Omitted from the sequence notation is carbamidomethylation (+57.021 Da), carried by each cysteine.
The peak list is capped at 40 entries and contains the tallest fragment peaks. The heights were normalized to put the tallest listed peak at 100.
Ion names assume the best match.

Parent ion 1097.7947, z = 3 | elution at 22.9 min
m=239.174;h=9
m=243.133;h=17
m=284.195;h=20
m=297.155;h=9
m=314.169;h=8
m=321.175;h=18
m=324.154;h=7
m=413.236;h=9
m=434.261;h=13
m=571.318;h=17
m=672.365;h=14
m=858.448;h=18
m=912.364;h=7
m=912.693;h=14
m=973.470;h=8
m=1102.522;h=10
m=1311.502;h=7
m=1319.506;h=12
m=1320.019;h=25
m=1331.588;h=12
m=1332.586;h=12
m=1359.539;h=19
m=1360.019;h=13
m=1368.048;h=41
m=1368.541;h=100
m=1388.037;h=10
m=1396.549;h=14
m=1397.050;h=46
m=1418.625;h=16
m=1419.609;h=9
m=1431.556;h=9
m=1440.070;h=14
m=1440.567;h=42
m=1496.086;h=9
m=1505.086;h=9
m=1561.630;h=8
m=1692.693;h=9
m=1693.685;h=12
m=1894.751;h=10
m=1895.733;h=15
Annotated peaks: y3 at 321.175; y4 at 434.261; y5 at 571.318; y6 at 672.365; y7 at 858.448; y8 at 973.470; y9 at 1102.522; y12 at 1331.588; y13 at 1418.625; y15 at 1692.693; y17 at 1894.751; y23(2+) at 1319.506; y24(2+) at 1368.048; y25(2+) at 1396.549; y26(2+) at 1440.070; b3 at 284.195; b4 at 413.236; y14-NH3 at 1561.630; y24-NH3(2+) at 1359.539; y25-NH3(2+) at 1388.037; y26-NH3(2+) at 1431.556; y27-NH3(2+) at 1496.086; int(LE) at 243.133; int(ALE) at 314.169; int(PPE) at 324.154; y23(2+)+i at 1320.019; y12+i at 1332.586; y24(2+)+i at 1368.541; y25(2+)+i at 1397.050; y26(2+)+i at 1440.567; y15+i at 1693.685
Assignment: VALESGPPEEQMESDNCSGGDEDWTHLSSK [99%]
Molecular formula: C134H203N37O56S2
Monoisotopic mass: 3290.3616 Da
Error: +0.2 ppm
Matched intensity: 86%
Protein's organism: Canis lupus

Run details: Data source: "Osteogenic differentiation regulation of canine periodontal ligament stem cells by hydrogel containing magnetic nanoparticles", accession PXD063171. Sample organism: Canis lupus lupus. The sample: material: periodontal ligament stem cells. The protein sample was treated with trypsin for digestion. Instrument for these spectra: Q Exactive.